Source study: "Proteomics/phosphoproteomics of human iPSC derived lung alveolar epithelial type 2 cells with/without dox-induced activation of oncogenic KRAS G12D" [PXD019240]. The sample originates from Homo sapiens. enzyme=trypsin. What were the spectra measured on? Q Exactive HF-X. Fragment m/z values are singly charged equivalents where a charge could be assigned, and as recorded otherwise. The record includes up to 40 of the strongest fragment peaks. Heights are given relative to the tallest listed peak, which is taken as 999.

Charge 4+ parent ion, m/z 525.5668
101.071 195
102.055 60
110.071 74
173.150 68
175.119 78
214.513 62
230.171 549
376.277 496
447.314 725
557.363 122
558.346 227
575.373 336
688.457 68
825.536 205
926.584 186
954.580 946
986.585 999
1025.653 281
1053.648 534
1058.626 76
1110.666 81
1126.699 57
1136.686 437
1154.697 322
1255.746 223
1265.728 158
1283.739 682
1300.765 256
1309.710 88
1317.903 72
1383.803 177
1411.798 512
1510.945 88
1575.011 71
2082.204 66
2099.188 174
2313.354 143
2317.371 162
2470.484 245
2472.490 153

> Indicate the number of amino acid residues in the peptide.
Residues: 12.

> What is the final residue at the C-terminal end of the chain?
K, lysine.

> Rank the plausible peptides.
#1 (+229.16)-THK(+229.16)EVTEQLQAK(+229.16) [high]

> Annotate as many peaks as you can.
376.28,y1
447.31,y2
575.37,y3
688.46,y4
825.54,b3
954.58,b4
1053.65,b5
1154.70,b6
1283.74,b7
1411.80,b8
557.36,y3-H2O
558.35,y3-NH3
1136.69,b6-H2O
1265.73,b7-H2O
926.58,a4
1025.65,a5
1126.70,a6
1255.75,a7
1383.80,a8
101.07,imm Q
102.06,imm E
110.07,imm H
230.17,tag ion